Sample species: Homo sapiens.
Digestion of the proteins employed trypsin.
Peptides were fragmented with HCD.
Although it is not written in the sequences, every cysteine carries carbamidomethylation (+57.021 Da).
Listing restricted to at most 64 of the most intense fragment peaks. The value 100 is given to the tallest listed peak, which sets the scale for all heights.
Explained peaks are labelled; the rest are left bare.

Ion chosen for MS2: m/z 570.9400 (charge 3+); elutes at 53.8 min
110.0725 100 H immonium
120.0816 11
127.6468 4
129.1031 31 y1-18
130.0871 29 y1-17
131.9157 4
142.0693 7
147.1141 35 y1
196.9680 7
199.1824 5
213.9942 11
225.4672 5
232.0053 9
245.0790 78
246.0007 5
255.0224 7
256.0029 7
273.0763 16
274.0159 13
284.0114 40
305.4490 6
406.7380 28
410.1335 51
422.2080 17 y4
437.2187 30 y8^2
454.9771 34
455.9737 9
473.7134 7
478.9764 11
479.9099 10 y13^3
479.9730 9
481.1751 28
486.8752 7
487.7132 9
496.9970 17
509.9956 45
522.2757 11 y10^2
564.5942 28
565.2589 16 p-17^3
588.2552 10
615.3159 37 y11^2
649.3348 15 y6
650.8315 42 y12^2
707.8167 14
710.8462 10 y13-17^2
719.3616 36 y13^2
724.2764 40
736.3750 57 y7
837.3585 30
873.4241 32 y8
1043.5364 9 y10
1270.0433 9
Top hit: LCHAWGLHSNISGMK
Confidence in the match: probable
Modifications: only the fixed ones | Elemental formula: C74H115N23O20S2 | Calculated mass: 1709.8130 Da | Explained intensity: 45% | Protein: CHD1 helical C-terminal domain containing protein 1 (CHCT1, Q86WR6) | Neutral mass: 1709.798 Da | Order not shown by the fragments: L1-C2, G6-L7, N10-I11, S12-M14